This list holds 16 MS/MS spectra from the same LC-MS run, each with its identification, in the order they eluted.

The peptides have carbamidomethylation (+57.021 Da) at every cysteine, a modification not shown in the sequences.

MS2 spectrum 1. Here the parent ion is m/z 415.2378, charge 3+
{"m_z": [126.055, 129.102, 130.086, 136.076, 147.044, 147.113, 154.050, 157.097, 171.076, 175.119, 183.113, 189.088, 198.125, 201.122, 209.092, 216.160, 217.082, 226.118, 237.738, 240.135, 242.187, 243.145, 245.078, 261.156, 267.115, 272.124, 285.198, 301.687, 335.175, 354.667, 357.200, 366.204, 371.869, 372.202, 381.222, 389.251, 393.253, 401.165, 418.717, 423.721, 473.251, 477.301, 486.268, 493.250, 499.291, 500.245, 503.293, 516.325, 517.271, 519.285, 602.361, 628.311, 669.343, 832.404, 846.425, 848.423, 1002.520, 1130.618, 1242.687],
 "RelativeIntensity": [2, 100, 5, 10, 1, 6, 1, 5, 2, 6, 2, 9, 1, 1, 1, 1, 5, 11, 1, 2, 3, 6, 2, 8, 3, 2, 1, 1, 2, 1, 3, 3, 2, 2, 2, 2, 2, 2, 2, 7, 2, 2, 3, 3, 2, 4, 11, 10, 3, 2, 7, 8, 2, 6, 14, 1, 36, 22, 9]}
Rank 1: LKGVDEVNKNK, probability 99%
Peaks accounted for:
147.113 y1
261.156 y2
389.251 y3
503.293 y4
602.361 y5
301.687 y5²⁺
366.204 y6²⁺
846.425 y7
423.721 y7²⁺
473.251 y8²⁺
1002.520 y9
1130.618 y10
242.187 b2
129.102 y1-H2O
130.086 y1-NH3
243.145 y2-H2O
486.268 y4-NH3
357.200 y6-H2O²⁺
493.250 y9-NH3²⁺
272.124 internal GVD
401.165 internal GVDE

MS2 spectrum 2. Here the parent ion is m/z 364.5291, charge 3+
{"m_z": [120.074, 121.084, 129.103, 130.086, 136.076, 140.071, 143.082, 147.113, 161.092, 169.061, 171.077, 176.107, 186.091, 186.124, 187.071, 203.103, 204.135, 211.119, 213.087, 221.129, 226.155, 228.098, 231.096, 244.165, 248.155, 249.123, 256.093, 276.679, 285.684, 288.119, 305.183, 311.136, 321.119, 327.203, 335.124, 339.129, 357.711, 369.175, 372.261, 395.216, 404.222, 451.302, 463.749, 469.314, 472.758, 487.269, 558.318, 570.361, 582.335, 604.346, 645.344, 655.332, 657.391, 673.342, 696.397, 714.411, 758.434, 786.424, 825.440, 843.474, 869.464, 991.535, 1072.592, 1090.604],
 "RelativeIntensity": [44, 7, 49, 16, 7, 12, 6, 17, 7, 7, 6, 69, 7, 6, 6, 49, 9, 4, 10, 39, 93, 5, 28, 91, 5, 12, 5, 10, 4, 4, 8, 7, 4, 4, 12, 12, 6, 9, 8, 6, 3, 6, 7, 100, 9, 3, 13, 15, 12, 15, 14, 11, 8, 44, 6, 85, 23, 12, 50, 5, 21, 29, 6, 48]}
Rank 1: FTEGSTPKPK, probability 99%
Peaks accounted for:
147.113 y1
244.165 y2
372.261 y3
469.314 y4
570.361 y5
285.684 y5²⁺
657.391 y6
714.411 y7
357.711 y7²⁺
472.758 y9²⁺
249.123 b2
129.103 y1-H2O
130.086 y1-NH3
226.155 y2-H2O
451.302 y4-H2O
276.679 y5-H2O²⁺
696.397 y7-H2O
825.440 y8-H2O
463.749 y9-H2O²⁺
221.129 a2
288.119 internal TEG
327.203 internal TPK

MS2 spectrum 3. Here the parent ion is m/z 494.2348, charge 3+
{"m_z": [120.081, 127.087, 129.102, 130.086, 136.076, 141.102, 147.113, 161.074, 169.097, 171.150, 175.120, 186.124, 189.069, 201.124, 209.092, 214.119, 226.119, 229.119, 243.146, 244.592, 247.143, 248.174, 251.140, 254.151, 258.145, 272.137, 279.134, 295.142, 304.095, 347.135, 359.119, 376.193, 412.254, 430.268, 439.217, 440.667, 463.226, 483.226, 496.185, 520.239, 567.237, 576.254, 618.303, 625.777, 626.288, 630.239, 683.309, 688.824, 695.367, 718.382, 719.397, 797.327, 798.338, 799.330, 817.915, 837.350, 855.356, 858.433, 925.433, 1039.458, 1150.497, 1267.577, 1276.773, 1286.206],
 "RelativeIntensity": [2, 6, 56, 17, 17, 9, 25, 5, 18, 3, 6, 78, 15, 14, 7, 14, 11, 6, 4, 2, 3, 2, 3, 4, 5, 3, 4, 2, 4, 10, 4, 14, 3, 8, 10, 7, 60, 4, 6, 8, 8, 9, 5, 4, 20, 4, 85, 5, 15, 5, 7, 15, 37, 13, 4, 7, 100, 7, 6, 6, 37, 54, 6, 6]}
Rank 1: NVVENKNDEYEK, probability 99%
Peaks accounted for:
147.113 y1
439.217 y3
797.327 y6
925.433 y7
463.226 y7²⁺
1039.458 y8
520.239 y8²⁺
1267.577 y10
214.119 b2
129.102 y1-H2O
130.086 y1-NH3
258.145 y2-H2O
1150.497 y9-H2O
576.254 y9-NH3²⁺
625.777 y10-NH3²⁺
186.124 a2
359.119 internal NDE
136.076 Imm-Y
Apparently also in the isolation window: MGDGYSSNR (2+, m/z 493.70): y1 175.120, b2 189.069, b3 304.095, y3 376.193, y5 626.288, y6 683.309, y7 798.338, y8 855.356

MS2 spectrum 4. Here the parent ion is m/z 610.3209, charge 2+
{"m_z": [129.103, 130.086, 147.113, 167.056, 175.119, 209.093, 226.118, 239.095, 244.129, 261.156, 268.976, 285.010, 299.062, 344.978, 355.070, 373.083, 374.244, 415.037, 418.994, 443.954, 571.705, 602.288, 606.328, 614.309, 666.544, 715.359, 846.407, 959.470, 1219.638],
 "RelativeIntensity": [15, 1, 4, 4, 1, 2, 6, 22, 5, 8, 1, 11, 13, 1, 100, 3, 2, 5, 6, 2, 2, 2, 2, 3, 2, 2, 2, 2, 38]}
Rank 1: KDQEITMINK, probability 90%
Peaks accounted for:
147.113 y1
261.156 y2
374.244 y3
606.328 y5
244.129 b2
614.309 b5
715.359 b6
846.407 b7
959.470 b8
129.103 y1-H2O
130.086 y1-NH3
226.118 b2-H2O
1219.638 precursor

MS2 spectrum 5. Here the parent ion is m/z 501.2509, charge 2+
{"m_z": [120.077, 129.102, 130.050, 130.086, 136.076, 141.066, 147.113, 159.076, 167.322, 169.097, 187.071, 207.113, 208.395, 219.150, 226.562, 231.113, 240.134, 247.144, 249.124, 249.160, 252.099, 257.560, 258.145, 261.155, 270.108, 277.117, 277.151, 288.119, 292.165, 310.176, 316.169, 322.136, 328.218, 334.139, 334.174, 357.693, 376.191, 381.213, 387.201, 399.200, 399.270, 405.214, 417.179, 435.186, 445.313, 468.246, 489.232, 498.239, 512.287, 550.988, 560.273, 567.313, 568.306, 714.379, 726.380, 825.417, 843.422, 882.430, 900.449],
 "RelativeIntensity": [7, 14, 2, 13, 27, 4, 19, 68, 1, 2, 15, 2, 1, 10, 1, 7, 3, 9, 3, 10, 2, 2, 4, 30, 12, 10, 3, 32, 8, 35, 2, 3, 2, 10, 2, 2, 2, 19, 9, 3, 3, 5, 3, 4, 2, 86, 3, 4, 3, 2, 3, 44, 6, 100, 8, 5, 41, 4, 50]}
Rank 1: TGEFVSAYK, probability 99%
Peaks accounted for:
147.113 y1
310.176 y2
381.213 y3
468.246 y4
567.313 y5
714.379 y6
357.693 y6²⁺
843.422 y7
900.449 y8
159.076 b2
288.119 b3
435.186 b4
129.102 y1-H2O
130.086 y1-NH3
292.165 y2-H2O
825.417 y7-H2O
882.430 y8-H2O
141.066 b2-H2O
270.108 b3-H2O
417.179 b4-H2O
187.071 internal GE
219.150 internal FV-CO
240.134 internal VSA-H2O
247.144 internal FV
249.124 internal EF-CO
258.145 internal VSA
277.117 internal EF
334.139 internal GEF
334.174 internal FVS
405.214 internal FVSA
136.076 Imm-Y

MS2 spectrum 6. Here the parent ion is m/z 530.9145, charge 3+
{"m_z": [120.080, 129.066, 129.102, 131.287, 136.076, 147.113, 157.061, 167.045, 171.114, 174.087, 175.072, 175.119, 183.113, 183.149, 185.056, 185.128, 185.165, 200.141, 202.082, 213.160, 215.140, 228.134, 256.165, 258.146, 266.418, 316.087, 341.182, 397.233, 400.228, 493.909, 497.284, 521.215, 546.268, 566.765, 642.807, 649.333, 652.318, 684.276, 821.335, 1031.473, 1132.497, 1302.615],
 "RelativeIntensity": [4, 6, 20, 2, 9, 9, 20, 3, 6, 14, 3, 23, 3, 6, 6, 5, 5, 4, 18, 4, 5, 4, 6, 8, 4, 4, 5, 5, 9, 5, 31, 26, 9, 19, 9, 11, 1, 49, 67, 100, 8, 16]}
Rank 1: NSSGLTPLHYACDR, probability 99%
Peaks accounted for:
175.119 y1
521.215 y4
684.276 y5
821.335 y6
1031.473 y8
566.765 y9²⁺
1302.615 y11
202.082 b2
642.807 y11-H2O²⁺
185.056 b2-NH3
174.087 a2
157.061 internal SS-H2O
171.114 internal GL
175.072 internal SS
215.140 internal LT
258.146 internal SGL
136.076 Imm-Y

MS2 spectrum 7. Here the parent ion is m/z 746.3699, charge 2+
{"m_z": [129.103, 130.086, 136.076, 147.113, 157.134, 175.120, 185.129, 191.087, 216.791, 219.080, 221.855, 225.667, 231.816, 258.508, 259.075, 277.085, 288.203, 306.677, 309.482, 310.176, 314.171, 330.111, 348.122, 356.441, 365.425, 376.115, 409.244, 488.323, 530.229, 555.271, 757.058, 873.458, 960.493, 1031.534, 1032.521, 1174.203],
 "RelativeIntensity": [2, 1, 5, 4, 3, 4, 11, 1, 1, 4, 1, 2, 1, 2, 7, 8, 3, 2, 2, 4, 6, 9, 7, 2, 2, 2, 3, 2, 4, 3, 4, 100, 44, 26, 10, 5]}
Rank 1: LAEM(ox)ASPQCTVLR, probability 99%
Peaks accounted for:
175.120 y1
288.203 y2
488.323 y4
873.458 y7
960.493 y8
1031.534 y9
185.129 b2
314.171 b3
157.134 a2
191.087 internal M(ox)A-CO
219.080 internal M(ox)A
259.075 internal EM(ox)-H2O
277.085 internal EM(ox)
330.111 internal AEM(ox)-H2O
348.122 internal AEM(ox)

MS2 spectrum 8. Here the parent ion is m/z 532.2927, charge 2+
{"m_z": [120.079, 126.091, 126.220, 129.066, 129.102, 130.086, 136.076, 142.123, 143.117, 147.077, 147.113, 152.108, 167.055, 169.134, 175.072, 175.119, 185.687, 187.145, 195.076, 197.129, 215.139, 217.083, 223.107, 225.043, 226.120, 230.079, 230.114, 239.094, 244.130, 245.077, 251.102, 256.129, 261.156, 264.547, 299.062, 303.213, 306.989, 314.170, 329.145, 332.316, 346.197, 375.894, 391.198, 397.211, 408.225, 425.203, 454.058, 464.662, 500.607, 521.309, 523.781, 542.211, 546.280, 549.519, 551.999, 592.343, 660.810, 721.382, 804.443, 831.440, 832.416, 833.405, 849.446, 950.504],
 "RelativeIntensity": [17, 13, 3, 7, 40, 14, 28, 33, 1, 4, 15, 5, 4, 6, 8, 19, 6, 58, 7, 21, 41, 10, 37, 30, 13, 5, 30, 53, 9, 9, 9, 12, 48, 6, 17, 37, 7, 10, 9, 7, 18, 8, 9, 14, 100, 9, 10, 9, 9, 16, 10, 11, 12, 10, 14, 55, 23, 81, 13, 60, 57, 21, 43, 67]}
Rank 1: ITQEAIFNK, probability 99%
Peaks accounted for:
147.113 y1
261.156 y2
408.225 y3
521.309 y4
592.343 y5
721.382 y6
849.446 y7
950.504 y8
215.139 b2
129.102 y1-H2O
130.086 y1-NH3
244.130 y2-NH3
391.198 y3-NH3
831.440 y7-H2O
832.416 y7-NH3
197.129 b2-H2O
187.145 a2
523.781 precursor-NH3²⁺
230.114 internal TQ
314.170 internal EAI
329.145 internal QEA
120.079 Imm-F

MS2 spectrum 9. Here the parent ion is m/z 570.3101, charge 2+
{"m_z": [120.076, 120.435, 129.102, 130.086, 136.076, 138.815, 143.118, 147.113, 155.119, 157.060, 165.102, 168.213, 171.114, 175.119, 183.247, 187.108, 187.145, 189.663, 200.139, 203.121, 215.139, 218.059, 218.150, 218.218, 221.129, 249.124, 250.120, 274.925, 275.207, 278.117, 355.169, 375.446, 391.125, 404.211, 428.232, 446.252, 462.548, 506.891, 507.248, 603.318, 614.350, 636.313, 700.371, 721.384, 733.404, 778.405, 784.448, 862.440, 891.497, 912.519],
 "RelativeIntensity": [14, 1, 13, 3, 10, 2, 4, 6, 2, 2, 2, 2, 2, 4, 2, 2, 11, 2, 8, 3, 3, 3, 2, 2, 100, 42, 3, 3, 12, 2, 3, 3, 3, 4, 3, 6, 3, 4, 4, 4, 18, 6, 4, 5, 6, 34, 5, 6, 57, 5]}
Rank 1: TFLGSDMIKK, probability 98%
Peaks accounted for:
147.113 y1
275.207 y2
721.384 y6
778.405 y7
891.497 y8
446.252 y8²⁺
249.124 b2
129.102 y1-H2O
130.086 y1-NH3
221.129 a2
143.118 internal LG-CO
171.114 internal LG
391.125 internal GSDM

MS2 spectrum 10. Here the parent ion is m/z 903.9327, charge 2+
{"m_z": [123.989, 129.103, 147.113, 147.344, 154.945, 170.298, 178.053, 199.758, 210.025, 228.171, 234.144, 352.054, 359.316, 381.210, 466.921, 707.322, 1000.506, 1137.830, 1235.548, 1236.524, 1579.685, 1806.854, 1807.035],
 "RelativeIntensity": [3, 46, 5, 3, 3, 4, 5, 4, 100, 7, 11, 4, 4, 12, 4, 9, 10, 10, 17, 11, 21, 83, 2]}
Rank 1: VKGCDFTTSESTIFSK, probability 90%
Peaks accounted for:
147.113 y1
234.144 y2
381.210 y3
1579.685 y14
228.171 b2
707.322 b6
129.103 y1-H2O
1806.854 precursor

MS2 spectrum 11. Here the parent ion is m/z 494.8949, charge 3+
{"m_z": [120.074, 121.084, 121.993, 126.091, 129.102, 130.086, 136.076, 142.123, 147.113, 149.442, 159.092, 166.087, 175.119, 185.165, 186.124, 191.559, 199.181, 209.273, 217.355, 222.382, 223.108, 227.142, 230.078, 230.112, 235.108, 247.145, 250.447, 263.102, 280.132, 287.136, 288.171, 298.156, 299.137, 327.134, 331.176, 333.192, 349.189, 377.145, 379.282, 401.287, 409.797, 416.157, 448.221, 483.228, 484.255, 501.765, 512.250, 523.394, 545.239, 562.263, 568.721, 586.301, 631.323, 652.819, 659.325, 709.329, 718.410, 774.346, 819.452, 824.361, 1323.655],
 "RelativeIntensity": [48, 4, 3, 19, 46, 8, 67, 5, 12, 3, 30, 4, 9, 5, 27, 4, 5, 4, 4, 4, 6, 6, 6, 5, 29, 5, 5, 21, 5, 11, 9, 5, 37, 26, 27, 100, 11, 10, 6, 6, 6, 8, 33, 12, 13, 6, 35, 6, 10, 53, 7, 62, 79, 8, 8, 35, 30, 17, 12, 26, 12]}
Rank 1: GKYYFDFNDWK, probability 99%
Peaks accounted for:
147.113 y1
333.192 y2
448.221 y3
562.263 y4
709.329 y5
824.361 y6
186.124 b2
349.189 b3
512.250 b4
659.325 b5
774.346 b6
129.102 y1-H2O
130.086 y1-NH3
545.239 y4-NH3
331.176 b3-H2O
484.255 a4
631.323 a5
230.078 internal ND
235.108 internal FD-CO
263.102 internal FD
299.137 internal YY-CO
327.134 internal YY
377.145 internal DFN
416.157 internal NDW
136.076 Imm-Y
159.092 Imm-W

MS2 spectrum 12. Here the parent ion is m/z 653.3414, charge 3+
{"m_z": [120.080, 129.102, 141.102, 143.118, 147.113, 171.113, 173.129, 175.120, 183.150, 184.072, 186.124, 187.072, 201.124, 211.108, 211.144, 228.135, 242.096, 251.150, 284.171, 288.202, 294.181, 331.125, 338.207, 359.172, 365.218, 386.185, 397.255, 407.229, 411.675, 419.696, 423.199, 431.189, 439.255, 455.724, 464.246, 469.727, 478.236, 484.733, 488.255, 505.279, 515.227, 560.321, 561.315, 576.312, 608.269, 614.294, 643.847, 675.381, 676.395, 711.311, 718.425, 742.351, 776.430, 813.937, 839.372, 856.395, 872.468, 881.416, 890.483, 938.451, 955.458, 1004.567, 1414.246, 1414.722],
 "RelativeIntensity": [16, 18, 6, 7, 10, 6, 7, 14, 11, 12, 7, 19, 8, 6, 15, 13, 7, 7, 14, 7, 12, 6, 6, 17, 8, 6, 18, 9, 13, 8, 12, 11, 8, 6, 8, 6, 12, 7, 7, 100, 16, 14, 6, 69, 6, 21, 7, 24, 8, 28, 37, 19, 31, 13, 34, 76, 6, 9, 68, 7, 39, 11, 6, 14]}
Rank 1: TFHEVQNVLNTVAPNFK, probability 99%
Peaks accounted for:
147.113 y1
294.181 y2
505.279 y4
576.312 y5
675.381 y6
776.430 y7
890.483 y8
386.185 b3
515.227 b4
614.294 b5
742.351 b6
856.395 b7
955.458 b8
478.236 b8²⁺
129.102 y1-H2O
488.255 y4-NH3
872.468 y8-H2O
839.372 b7-NH3
419.696 b7-H2O²⁺
938.451 b8-NH3
469.727 b8-NH3²⁺
143.118 internal VA-CO
171.113 internal VA
173.129 internal TV-CO
201.124 internal TV
228.135 internal VQ
359.172 internal PNF
120.080 Imm-F

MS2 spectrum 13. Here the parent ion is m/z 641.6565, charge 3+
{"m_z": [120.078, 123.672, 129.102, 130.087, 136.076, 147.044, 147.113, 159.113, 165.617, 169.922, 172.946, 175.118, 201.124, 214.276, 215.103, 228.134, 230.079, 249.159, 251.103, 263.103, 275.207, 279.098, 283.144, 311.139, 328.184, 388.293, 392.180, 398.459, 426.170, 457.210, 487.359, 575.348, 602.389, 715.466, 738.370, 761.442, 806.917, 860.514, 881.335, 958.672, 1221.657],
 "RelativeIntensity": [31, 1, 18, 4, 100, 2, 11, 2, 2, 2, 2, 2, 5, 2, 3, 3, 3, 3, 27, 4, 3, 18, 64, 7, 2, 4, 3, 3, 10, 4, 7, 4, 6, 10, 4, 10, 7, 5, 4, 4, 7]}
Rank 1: YFDYLDNNYLDVLKK, probability 99%
Peaks accounted for:
147.113 y1
275.207 y2
388.293 y3
487.359 y4
602.389 y5
715.466 y6
1221.657 y10
806.917 y13²⁺
311.139 b2
426.170 b3
129.102 y1-H2O
130.087 y1-NH3
860.514 y7-H2O
283.144 a2
215.103 internal DV
230.079 internal DN
251.103 internal DY-CO
263.103 internal FD
279.098 internal DY
392.180 internal DYL
120.078 Imm-F
136.076 Imm-Y

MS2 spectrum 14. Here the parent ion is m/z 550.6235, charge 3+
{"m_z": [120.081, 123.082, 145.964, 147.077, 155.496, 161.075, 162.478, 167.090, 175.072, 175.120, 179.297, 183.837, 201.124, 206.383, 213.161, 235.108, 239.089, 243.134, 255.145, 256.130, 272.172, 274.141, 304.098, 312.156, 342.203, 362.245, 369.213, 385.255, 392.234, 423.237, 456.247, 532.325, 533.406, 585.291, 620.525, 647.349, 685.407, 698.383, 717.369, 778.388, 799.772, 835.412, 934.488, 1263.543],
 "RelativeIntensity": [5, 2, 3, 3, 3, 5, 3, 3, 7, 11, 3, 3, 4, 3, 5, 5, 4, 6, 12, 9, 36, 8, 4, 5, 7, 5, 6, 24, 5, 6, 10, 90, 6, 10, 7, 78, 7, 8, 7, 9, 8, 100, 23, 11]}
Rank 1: SSVLESIVGMDFLPR, probability 99%
Peaks accounted for:
175.120 y1
272.172 y2
385.255 y3
532.325 y4
647.349 y5
778.388 y6
835.412 y7
934.488 y8
175.072 b2
274.141 b3
255.145 y2-NH3
256.130 b3-H2O
369.213 b4-H2O
585.291 b6-H2O
698.383 b7-H2O
147.077 a2
201.124 internal SI
213.161 internal VL
243.134 internal LE
304.098 internal GMD
342.203 internal VLE
120.081 Imm-F

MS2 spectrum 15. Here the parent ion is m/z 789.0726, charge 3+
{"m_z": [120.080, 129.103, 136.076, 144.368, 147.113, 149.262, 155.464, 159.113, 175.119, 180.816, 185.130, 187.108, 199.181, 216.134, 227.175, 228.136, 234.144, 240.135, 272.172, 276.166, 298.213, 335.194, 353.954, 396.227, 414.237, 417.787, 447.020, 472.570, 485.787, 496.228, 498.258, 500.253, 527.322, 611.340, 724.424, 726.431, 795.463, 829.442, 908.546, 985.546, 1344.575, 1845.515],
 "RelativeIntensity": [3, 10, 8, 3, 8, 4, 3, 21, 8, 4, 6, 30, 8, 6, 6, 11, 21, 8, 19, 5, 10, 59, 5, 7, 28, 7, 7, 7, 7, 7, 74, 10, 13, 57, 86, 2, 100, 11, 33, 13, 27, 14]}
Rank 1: SVINIDDVDDEELLAILYTSK, probability 99%
Peaks accounted for:
147.113 y1
234.144 y2
335.194 y3
498.258 y4
611.340 y5
724.424 y6
795.463 y7
908.546 y8
187.108 b2
414.237 b4
527.322 b5
1344.575 b12
129.103 y1-H2O
216.134 y2-H2O
396.227 b4-H2O
159.113 a2
185.130 internal LA
199.181 internal LL-CO
227.175 internal LL
228.136 internal IN
298.213 internal LLA
136.076 Imm-Y

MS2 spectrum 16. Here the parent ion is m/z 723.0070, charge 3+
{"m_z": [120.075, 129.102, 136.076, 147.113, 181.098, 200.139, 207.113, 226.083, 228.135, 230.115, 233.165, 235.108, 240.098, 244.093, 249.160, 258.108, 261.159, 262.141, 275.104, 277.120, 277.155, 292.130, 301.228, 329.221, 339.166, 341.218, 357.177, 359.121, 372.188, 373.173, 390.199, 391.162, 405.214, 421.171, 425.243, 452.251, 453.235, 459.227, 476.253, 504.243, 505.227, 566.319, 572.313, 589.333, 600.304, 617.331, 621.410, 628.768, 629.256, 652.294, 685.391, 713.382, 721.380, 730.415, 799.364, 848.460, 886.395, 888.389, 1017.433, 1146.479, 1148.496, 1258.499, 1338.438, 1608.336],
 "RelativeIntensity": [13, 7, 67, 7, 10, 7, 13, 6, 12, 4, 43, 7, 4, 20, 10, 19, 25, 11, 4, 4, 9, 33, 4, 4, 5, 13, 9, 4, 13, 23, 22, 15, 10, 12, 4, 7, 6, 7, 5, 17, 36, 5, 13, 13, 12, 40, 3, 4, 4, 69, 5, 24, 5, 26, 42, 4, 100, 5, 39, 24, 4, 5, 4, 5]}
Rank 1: LFENILYQEMSFFDQDK, probability 99%
Peaks accounted for:
147.113 y1
262.141 y2
505.227 y4
652.294 y5
799.364 y6
886.395 y7
1017.433 y8
1146.479 y9
261.159 b2
390.199 b3
504.243 b4
617.331 b5
730.415 b6
129.102 y1-H2O
373.173 y3-NH3
628.768 y10-H2O²⁺
629.256 y10-NH3²⁺
372.188 b3-H2O
600.304 b5-NH3
713.382 b6-NH3
233.165 a2
476.253 a4
589.333 a5
200.139 internal NI-CO
207.113 internal SF-CO
226.083 internal EN-H2O
228.135 internal NI
230.115 internal QE-CO
235.108 internal SF
240.098 internal QE-H2O
244.093 internal EN
249.160 internal LY-CO
258.108 internal QE
277.120 internal FE
277.155 internal LY
292.130 internal YQ
339.166 internal ENI-H2O
341.218 internal NIL
357.177 internal ENI
359.121 internal DQD
391.162 internal FEN
405.214 internal LYQ
421.171 internal YQE
136.076 Imm-Y

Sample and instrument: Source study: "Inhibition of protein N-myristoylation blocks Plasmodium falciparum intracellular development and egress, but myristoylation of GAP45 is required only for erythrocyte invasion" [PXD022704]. Biological source: Plasmodium falciparum 3D7. Recorded for this sample: strain: 3D7; material: schizont-stage parasites (saponin-lysed infected erythrocytes); treatment: vehicle (DMSO); time: 11 hours labelling, 34 to 45 hours post-invasion; medium: RPMI 1640 with Albumax II; extract: YnMyr-labelled proteins, neutravidin enriched. The digesting enzyme was trypsin. Spectra were acquired on Q Exactive.